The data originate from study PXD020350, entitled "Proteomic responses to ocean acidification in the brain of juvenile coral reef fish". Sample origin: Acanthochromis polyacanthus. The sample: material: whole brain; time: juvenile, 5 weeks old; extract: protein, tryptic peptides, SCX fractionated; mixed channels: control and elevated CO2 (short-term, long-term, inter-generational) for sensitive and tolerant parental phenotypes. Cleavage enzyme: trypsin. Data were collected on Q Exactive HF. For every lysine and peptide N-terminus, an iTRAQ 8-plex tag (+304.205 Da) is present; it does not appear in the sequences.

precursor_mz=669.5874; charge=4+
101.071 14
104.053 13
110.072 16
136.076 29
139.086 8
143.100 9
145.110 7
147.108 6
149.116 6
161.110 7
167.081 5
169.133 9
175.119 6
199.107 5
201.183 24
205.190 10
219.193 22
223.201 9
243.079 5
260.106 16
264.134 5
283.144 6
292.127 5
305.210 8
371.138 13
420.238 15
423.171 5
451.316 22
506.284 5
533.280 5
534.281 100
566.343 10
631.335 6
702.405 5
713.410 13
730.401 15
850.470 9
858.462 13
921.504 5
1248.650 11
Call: DNPVQMQYFPTEAHFDK
Confidence: 99%
Calculated monoisotopic mass: 2674.3311 Da | Error: -4.0 ppm | Share of listed intensity explained: 69% | Cleavages seen: 11 of 16 | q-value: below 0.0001 | Source protein: Sodium/potassium-transporting ATPase subunit beta (A0A3Q1F2J2) | Position in protein: 197-213 | Species: Acanthochromis polyacanthus | Precursor neutral mass: 2674.320 Da | Residues the ladder does not order: M6-F9, P10-E12
Ions assigned: 101.071 [imm Q] | 104.053 [imm M] | 110.072 [imm H] | 136.076 [imm Y] | 199.107 [internal PT] | 260.106 [internal QM] | 264.134 [internal QY-CO] | 292.127 [internal QY] | 305.210 [intact tag] | 420.238 [b1] | 423.171 [internal MQY] | 451.316 [y1] | 506.284 [a2] | 534.281 [b2] | 566.343 [y2] | 631.335 [b3] | 702.405 [a4] | 713.410 [y3] | 730.401 [b4] | 850.470 [y4] | 858.462 [b5] | 921.504 [y5] | 1248.650 [y8]